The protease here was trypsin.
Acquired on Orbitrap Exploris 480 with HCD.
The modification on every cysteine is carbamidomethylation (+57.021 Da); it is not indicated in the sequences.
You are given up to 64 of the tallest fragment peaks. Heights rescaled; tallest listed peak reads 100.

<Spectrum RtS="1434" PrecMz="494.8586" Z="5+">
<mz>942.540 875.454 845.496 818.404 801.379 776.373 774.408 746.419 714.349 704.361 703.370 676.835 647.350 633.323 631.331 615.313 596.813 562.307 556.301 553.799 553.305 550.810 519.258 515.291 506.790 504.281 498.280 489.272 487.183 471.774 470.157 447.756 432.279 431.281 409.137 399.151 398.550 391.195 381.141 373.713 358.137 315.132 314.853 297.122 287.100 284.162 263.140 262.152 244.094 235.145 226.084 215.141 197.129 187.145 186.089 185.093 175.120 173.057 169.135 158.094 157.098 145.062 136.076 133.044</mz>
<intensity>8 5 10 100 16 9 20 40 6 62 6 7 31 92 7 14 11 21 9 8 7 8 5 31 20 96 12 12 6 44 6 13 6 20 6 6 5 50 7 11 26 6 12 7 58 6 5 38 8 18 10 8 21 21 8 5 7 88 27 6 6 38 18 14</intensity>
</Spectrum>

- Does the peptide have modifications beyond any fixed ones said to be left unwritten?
  Nope.

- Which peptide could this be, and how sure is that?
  {"YVHRPLQTQCSASPVVTDQRK": 0.99}

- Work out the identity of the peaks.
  [(133.044, "immonium C(cam)"), (136.076, "immonium Y"), (235.145, "a2"), (263.140, "b2"), (284.162, "int(SPV)"), (314.853, "y8³⁺"), (373.713, "y6²⁺"), (447.756, "b7²⁺"), (471.774, "y8²⁺"), (489.272, "b8-H2O²⁺"), (498.280, "b8²⁺"), (515.291, "y9²⁺"), (550.810, "y10²⁺"), (553.305, "b9-H2O²⁺"), (556.301, "b4"), (562.307, "b9²⁺"), (633.323, "b10-H2O²⁺"), (647.350, "y5"), (676.835, "b11-H2O²⁺"), (746.419, "y6"), (845.496, "y7"), (942.540, "y8")]

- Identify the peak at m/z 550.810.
  The ion observed at m/z 550.810 is y10²⁺. It represents the last 10 residues (ASPVVTDQRK), charge 2+.

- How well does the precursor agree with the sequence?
  m/z (calc) = 494.8582; error = +0.8 ppm.

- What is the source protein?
  Two-component response regulator-like APRR5 (APRR5, Q6LA42), residues 326 to 346.